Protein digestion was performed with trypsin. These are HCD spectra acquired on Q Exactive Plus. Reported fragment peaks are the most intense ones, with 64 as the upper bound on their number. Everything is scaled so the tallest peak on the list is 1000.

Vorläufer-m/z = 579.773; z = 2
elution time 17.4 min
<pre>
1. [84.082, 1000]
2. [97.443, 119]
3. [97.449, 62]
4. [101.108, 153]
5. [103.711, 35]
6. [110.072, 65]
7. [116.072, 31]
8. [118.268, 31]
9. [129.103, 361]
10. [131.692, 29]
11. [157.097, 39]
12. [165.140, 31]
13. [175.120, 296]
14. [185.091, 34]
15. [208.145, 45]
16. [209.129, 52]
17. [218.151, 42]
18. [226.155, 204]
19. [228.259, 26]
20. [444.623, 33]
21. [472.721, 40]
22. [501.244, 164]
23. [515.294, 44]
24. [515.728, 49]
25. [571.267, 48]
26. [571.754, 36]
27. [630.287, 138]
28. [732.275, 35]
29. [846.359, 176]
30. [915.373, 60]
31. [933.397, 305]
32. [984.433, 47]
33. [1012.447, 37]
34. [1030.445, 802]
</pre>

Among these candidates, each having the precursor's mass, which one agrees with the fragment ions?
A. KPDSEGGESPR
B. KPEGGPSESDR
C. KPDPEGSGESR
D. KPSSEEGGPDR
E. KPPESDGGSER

Final answer: D, KPSSEEGGPDR.

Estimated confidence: 99%
Annotated peaks:
| m/z | ion |
|---|---|
| 84.082 | Imm-K-NH3 |
| 1030.445 | y(10) |
| 933.397 | y(9) |
| 175.120 | y(1) |
| 226.155 | b(2) |
| 846.359 | y(8) |
| 501.244 | y(5) |
| 101.108 | a(1) |
| 630.287 | y(6) |
| 209.129 | b(2)-NH3 |
| 515.728 | y(10)++ |
| 571.267 | p-NH3++ |
| 984.433 | b(10) |
| 208.145 | b(2)-H2O |
| 157.097 | internal PS-CO |
| 1012.447 | y(10)-H2O |
| 185.091 | internal PS |